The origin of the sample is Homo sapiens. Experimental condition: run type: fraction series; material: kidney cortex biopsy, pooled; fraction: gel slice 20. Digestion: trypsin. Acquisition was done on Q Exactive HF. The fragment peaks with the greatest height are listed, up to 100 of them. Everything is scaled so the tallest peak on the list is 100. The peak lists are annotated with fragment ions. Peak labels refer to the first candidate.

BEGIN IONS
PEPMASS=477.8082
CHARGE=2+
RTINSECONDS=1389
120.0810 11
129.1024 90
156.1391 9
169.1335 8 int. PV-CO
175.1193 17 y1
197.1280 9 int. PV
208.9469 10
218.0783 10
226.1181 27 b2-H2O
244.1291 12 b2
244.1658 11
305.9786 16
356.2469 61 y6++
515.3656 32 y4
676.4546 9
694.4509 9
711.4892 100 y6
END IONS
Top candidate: KDPVKIVR
Confidence: 0.90
Chemical formula: C43H79N13O11; Monoisotopic mass: 953.6022 Da; Bond coverage: 3 of 7